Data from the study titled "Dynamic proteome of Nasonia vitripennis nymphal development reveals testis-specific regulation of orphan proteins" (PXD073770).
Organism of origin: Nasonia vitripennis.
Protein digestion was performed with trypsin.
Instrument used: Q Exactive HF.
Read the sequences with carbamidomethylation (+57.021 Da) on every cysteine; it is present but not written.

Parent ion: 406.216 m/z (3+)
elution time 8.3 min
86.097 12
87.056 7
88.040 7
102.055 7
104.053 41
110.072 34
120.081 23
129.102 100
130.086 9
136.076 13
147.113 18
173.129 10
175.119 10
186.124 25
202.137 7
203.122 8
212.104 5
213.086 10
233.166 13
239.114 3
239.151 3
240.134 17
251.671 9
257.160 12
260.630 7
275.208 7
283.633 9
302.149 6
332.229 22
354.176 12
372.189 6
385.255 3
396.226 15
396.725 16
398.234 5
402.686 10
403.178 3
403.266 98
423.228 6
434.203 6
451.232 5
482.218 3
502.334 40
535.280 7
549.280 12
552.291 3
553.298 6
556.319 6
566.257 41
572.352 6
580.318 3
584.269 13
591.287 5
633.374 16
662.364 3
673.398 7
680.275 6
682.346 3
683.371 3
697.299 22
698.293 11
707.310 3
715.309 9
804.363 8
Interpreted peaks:
129.102,y1-H2O
403.266,y4
104.053,immonium M
566.257,b5-H2O
502.334,y5
186.124,GK internal
332.229,y3
697.299,b6-H2O
147.113,y1
240.134,b2-H2O
633.374,y6
584.269,b5
257.160,AGK internal
354.176,b3-H2O
213.086,PD internal
130.086,y1-NH3
251.671,y5^2
715.309,b6
283.633,b5-H2O^2
275.208,y2
88.040,immonium D
202.137,y4^2
102.055,a1
87.056,immonium N
372.189,b3
423.228,y8^2
434.203,b8-H2O^2
212.104,NP internal
451.232,b4-H2O
385.255,y4-H2O
Top candidate: EKNPDMVAGKK
Probability correct: 99%
Theoretical neutral mass: 1215.6282 Da
Protein match: Eukaryotic translation initiation factor 2 subunit 2 (100120982, A0A7M7IWJ0)
Residues whose order the peaks leave open: E1-N3, P4-D5